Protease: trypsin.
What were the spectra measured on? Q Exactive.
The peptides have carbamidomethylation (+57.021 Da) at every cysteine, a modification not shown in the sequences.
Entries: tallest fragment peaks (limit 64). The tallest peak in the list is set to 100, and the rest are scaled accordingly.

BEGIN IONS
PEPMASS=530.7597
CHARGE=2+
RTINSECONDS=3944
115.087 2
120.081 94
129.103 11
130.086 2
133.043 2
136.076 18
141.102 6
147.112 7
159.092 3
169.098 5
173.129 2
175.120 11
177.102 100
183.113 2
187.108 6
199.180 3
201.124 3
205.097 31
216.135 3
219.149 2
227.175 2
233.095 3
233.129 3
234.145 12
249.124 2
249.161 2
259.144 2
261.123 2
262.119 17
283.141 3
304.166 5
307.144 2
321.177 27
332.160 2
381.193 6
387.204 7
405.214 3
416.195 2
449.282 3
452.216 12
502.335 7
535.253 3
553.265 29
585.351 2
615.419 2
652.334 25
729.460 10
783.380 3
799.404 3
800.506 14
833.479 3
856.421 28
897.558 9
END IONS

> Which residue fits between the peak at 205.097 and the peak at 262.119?
Taking the difference yields 57.022, in agreement with glycine (G), residue mass 57.021.

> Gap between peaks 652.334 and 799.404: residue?
The gap equals 147.070 and corresponds to phenylalanine (F), which has a residue mass of 147.068.

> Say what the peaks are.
{"147.112": "y1+ +K", "234.145": "y2+ +S", "321.177": "y3+ +S", "452.216": "y4+ +M", "553.265": "y5+ +T", "652.334": "y6+ +V", "799.404": "y7+ +F", "856.421": "y8+ +G", "205.097": "b2+ +GF", "262.119": "b3+ +G", "129.103": "y1-H2O+", "130.086": "y1-NH3+", "216.135": "y2-H2O+", "535.253": "y5-H2O+", "177.102": "a2+", "173.129": "int VT-CO", "183.113": "int VT-H2O", "201.124": "int VT", "233.095": "int TM", "304.166": "int GFV", "405.214": "int GFVT", "120.081": "imm(F)"}

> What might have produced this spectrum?
* GFGFVTMSSK | 99%
Likely also present: YPANITLLR, 2+, precursor 530.81. Ions: y1+ 175.120, b2+ 261.123, b3+ 332.160, y4+ 502.335, y5+ 615.419, y6+ 729.460, y8+ 897.558